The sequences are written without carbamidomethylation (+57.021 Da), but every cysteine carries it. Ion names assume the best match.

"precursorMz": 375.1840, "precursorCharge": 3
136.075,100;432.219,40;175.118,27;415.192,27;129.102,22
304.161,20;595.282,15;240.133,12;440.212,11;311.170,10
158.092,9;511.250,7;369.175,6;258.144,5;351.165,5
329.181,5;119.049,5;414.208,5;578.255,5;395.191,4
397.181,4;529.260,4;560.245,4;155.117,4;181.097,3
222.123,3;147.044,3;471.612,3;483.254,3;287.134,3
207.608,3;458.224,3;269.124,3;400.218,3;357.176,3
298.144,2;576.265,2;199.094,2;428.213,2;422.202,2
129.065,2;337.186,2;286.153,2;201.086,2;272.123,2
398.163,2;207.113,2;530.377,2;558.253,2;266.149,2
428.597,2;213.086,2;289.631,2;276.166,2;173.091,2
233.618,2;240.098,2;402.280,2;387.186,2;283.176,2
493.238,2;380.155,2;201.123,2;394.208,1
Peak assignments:
- 175.118: y1 +R
- 304.161: y2 +E
- 432.219: y3 +Q
- 595.282: y4 +Y
- 298.144: y4(2+)
- 258.144: b2 +EK
- 387.186: b3 +E
- 458.224: b4 +A
- 529.260: b5 +A
- 158.092: y1-NH3
- 286.153: y2-H2O
- 287.134: y2-NH3
- 414.208: y3-H2O
- 415.192: y3-NH3
- 207.608: y3-H2O(2+)
- 578.255: y4-NH3
- 289.631: y4-NH3(2+)
- 240.133: b2-H2O
- 440.212: b4-H2O
- 511.250: b5-H2O
- 173.091: EA-CO internal
- 201.086: EA internal
- 272.123: EAA internal
- 311.170: KEA-H2O internal
- 329.181: KEA internal
- 400.218: KEAA internal
- 136.075: imm(Y)
Top candidate: EKEAAYQER, 99%
PTMs: none; Chemical formula: C47H74N14O18; Precursor mass error: -0.3 ppm; Share of listed intensity explained: 74%; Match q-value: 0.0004; Precursor neutral mass: 1122.530 Da

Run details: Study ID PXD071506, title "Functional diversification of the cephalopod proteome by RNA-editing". The study's record names Homo sapiens and Doryteuthis pealeii. Protease: trypsin. MS instrument: Orbitrap Exploris 480 | fragmentation: HCD.